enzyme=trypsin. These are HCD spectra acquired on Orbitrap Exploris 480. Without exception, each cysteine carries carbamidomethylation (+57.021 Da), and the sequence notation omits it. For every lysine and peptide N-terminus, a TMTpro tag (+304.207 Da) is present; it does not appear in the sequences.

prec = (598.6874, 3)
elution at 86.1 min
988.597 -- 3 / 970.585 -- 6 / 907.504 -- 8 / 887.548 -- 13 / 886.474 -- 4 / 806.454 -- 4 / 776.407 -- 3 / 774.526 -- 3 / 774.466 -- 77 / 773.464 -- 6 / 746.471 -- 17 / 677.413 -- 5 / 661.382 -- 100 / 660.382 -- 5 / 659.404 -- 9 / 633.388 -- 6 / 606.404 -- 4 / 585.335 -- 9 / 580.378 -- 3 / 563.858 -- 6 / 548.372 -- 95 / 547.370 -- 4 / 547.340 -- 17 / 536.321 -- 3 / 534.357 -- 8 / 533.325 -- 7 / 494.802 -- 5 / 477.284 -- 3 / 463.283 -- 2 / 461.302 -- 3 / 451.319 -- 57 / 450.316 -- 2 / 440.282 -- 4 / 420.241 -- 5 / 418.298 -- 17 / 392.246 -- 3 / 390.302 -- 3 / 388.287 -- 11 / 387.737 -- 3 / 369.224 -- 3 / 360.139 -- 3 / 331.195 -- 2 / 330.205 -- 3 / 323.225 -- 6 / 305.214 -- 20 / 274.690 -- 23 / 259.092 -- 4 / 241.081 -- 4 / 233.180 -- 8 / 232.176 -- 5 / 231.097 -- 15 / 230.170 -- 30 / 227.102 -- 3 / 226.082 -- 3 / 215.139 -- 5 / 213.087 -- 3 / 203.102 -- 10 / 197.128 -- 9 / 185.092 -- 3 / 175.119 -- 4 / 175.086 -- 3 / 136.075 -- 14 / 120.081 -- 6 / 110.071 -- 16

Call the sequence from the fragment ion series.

The precursor is at m/z 598.6874, its charge is 3+, and its neutral mass is 1793.040 Da.

Series: y; read from: C-terminus; start: water plus a proton (19.018):
y1 451.319: +432.301 = K(+304.21)
y2 548.372: +97.053 = P
y3 677.413: +129.041 = E
y4 806.454: +129.041 = E
y5 907.504: +101.050 = T
Remainder from the last y ion to MH+: 886.54 = residues left unassigned

With a proton (1.007) as the starting point, the b ladder from the N-terminus reads:
b1 418.298: +417.291 = L/I with the terminal +304.21
b2 547.340: +129.042 = tentatively E
b3 661.382: +114.042 = N
b4 774.466: +113.084 = L/I
b5 887.548: +113.082 = L/I
b6 988.597: +101.049 = T

The steps fix L(129.042 Da)NLLTEEPK, where a mass stands for residues that they leave open. L is written for L/I.

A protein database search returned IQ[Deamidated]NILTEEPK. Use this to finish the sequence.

The gap of 129.042 is Q[Deamidated], calculated 129.043.
Calculated mass 1793.043 Da; observed 1793.040 Da.

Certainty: strong
Peak identities: 451.319 y1+ | 548.372 y2+ | 274.690 y2++ | 677.413 y3+ | 806.454 y4+ | 907.504 y5+ | 418.298 b1+ | 547.340 b2+ | 661.382 b3+ | 774.466 b4+ | 887.548 b5+ | 988.597 b6+ | 659.404 y3-H2O+ | 660.382 y3-NH3+ | 330.205 y3-H2O++ | 970.585 b6-H2O+ | 390.302 a1+ | 633.388 a3+ | 746.471 a4+ | 197.128 LT-H2O internal | 203.102 TE-CO internal | 213.087 TE-H2O internal | 215.139 LT internal | 227.102 EP internal | 231.097 TE internal | 241.081 EE-H2O internal | 259.092 EE internal | 360.139 TEE internal | 305.214 tag ion